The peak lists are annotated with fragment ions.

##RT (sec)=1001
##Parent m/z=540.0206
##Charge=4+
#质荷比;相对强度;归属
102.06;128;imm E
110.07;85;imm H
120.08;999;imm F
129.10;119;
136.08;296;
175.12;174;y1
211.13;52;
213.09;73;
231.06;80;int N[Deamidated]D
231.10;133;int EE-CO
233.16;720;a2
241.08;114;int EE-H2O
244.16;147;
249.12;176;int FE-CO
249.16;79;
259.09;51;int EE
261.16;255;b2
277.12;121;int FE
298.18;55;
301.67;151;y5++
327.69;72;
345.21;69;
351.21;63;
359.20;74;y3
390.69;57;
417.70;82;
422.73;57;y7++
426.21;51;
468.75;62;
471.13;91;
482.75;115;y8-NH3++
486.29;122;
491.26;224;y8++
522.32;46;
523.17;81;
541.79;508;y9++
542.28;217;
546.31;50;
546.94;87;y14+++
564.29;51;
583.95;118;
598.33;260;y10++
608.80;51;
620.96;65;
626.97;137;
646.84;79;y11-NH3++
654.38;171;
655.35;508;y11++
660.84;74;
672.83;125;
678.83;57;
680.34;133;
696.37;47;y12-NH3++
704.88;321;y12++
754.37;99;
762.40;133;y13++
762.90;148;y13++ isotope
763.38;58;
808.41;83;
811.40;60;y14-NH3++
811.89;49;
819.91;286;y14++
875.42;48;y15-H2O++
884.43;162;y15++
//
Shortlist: {"LFEEN[Deamidated]DVNLTHIESRPSR": "99%"}
Molecular formula: C92H145N27O33 | Monoisotopic mass: 2156.0498 Da | Precursor mass error: +1.6 ppm | Share of listed intensity explained: 67% | Protein's organism: Homo sapiens | Measured neutral mass: 2156.053 Da

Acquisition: Sample source (organism): Homo sapiens. The digest was prepared with trypsin. Fragmentation method: HCD.